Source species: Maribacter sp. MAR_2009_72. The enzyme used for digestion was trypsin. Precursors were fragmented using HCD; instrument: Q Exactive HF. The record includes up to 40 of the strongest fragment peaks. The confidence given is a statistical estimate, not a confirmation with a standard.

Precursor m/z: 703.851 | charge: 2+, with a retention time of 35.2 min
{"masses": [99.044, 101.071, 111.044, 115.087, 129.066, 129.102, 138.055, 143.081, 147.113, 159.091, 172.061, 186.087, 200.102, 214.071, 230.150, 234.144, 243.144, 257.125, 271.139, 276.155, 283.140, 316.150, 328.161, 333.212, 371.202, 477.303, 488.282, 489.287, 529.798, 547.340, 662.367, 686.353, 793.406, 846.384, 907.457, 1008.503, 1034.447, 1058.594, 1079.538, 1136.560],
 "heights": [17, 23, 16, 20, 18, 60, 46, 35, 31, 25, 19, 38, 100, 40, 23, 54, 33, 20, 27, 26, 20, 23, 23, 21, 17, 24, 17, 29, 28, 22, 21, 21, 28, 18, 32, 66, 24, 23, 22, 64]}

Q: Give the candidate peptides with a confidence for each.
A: AAGAGATNMDTLVSK - 99%

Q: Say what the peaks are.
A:
101.071,internal AG-CO
115.087,a2
129.066,internal AG
129.102,y1-H2O
143.081,b2
147.113,y1
186.087,internal GAG
200.102,b3
234.144,y2
243.144,a4
257.125,internal AGAG
271.139,b4
328.161,b5
333.212,y3
547.340,y5
662.367,y6
793.406,y7
907.457,y8
1008.503,y9
1079.538,y10
1136.560,y11

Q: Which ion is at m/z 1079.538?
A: At m/z 1079.538: y10, corresponding to the last 10 residues (ATNMDTLVSK), charge 1+.